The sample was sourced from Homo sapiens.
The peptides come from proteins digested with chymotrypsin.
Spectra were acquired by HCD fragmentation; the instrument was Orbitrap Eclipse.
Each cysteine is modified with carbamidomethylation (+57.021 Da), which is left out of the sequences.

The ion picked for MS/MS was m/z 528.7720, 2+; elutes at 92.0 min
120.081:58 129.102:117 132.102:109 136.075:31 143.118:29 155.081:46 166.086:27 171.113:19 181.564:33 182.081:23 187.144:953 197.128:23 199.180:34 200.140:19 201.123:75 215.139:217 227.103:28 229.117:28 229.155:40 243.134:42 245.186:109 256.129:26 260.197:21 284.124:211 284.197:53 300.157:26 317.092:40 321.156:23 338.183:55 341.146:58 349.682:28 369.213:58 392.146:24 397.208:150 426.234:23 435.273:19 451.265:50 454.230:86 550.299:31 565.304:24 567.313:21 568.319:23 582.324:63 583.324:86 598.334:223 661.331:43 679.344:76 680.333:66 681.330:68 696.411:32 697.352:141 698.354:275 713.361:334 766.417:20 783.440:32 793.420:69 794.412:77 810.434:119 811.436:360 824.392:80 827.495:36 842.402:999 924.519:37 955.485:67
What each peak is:
- immonium F, 120.081
- immonium Y, 136.075
- y(1), 182.081
- a(2), 187.144
- b(2)-H2O, 197.128
- b(2), 215.139
- int. LE, 243.134
- y(2)-NH3, 321.156
- y(2), 338.183
- int. EDF, 392.146
- y(3), 451.265
- y(4), 598.334
- y(5), 713.361
- y(6)-H2O, 824.392
- y(6), 842.402
- y(7), 955.485
Candidate peptides:
* TLEDFLRY (99%)
PTMs: none; Monoisotopic mass: 1055.5288 Da; Explained intensity: 50%; Backbone bonds with an ion: 7 of 7; Protein: PHD finger protein 24 (PHF24, Q9UPV7); Measured neutral mass: 1055.529 Da